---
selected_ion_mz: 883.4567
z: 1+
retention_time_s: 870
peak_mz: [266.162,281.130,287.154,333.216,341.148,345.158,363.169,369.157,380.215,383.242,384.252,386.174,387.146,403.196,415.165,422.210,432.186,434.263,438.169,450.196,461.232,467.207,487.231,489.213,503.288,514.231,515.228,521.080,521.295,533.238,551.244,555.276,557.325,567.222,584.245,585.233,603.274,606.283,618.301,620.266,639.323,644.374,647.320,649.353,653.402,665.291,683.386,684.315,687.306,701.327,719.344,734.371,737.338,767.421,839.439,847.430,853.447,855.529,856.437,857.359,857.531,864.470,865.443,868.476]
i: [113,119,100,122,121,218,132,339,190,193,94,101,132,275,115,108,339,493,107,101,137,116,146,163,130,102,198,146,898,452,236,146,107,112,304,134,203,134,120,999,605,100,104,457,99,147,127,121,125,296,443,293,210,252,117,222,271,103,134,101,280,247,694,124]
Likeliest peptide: SFQSTSVK, probability 0.99
Mods: none
Formula: C38H62N10O14
Mass error: +5.4 ppm
Bonds covered: 5 of 7
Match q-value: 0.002
Protein's organism: Homo sapiens
Neutral mass: 882.449 Da
Residues the ladder does not order: S1-F2, S6-V7
Peak annotations: 620.266: b(6)-H2O | 521.295: y(5) | 865.443: precursor-H2O | 434.263: y(4) | 649.353: y(6) | 533.238: b(5)-H2O | 719.344: b(7)-H2O | 432.186: b(4)-H2O | 551.244: b(5) | 737.338: b(7) | 363.169: b(3) | 503.288: y(5)-H2O | 333.216: y(3) | 422.210: a(4) | 450.196: b(4)

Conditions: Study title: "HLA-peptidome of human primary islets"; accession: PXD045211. Sample from Homo sapiens. Experimental condition: material: pancreatic islets; clinical group: non-diabetic donor; treatment: none (untreated); extract: HLA class I-bound peptides (W6/32 immunoprecipitation). Protease: none. Instrument | timsTOF SCP.